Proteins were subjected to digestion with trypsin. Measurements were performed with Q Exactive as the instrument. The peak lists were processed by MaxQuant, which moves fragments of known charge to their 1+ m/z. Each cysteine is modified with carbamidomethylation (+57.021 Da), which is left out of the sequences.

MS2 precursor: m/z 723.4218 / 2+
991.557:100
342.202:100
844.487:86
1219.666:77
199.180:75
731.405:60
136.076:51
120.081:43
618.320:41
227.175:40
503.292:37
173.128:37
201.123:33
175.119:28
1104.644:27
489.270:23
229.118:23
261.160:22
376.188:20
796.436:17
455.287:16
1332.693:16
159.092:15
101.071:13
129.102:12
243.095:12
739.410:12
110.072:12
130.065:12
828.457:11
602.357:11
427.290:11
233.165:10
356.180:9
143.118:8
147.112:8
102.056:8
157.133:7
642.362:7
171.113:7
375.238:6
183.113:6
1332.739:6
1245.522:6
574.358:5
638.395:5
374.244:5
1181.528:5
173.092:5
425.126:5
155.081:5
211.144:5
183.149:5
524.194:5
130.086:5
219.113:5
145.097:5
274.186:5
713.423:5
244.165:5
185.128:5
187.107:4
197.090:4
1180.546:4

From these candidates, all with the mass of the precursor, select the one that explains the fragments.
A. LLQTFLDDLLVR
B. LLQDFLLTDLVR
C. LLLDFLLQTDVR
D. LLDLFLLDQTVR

LLDLFLLDQTVR, choice D.

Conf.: high
Fragment ions: 991.557: y8, 342.202: b3, 844.487: y7, 1219.666: y10, 199.180: a2, 731.405: y6, 120.081: Imm-F, 618.320: y5, 227.175: b2, 503.292: y4, 173.128: internal TV-CO, 201.123: internal TV, 175.119: y1, 1104.644: y9, 489.270: internal LDLF, 229.118: internal LD, 261.160: internal LF, 376.188: internal DLF, 455.287: b4, 101.071: Imm-Q, 602.357: b5, 427.290: a4, 233.165: internal LF-CO, 375.238: y3, 183.113: internal TV-H2O, 1332.739: y11, 574.358: a5, 374.244: internal LFL, 274.186: y2